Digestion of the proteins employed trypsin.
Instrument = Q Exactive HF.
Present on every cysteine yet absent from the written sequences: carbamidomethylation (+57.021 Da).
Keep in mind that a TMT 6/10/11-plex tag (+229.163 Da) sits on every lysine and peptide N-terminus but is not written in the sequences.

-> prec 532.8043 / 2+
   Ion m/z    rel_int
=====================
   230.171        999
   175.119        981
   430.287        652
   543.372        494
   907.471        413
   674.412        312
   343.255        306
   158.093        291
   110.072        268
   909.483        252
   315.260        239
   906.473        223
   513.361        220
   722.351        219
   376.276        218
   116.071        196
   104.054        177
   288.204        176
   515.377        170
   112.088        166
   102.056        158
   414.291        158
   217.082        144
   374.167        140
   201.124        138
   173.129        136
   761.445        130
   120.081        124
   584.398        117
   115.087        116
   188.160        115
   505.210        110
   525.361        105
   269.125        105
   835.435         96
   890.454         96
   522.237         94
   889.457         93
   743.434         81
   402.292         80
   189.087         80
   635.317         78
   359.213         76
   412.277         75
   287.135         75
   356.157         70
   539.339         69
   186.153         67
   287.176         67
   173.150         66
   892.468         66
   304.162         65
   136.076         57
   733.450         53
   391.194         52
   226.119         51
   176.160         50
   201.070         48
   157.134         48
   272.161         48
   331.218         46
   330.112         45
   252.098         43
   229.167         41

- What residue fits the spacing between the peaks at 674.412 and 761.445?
  For a gap of 87.033, the match is serine (S), with residue mass 87.032.

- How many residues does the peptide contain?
  It has 7 residues.

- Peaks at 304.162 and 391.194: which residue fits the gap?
  The separation is 87.032, consistent with serine (S) at residue mass 87.032.

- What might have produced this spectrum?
  LSIMSER 0.99

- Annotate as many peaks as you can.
  y1+ 175.119, y2+ 304.162, y3+ 391.194, y4+ 522.237, y5+ 635.317, y6+ 722.351, b1+ 343.255, b2+ 430.287, b3+ 543.372, b4+ 674.412, b5+ 761.445, y1-NH3+ 158.093, y2-NH3+ 287.135, y3-NH3+ 374.167, y4-NH3+ 505.210, b2-H2O+ 412.277, b3-H2O+ 525.361, b5-H2O+ 743.434, a1+ 315.260, a2+ 402.292, a3+ 515.377, a5+ 733.450, internal-SI-CO 173.129, internal-SE-CO 189.087, internal-SI 201.124, internal-SE 217.082, Imm-E 102.056, Imm-M 104.054, Imm-R-NH3 112.088, tag ion 230.171

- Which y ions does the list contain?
  y1, y2, y3, y4, y5 and y6.

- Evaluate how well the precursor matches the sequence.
  Against the calculated m/z of 532.8022, the error is +3.9 ppm.

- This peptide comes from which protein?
  Leucine-rich PPR motif-containing protein, mitochondrial (Lrpprc, Q6PB66), residues 1235 to 1241.

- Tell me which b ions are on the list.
  b1, b2, b3, b4 and b5.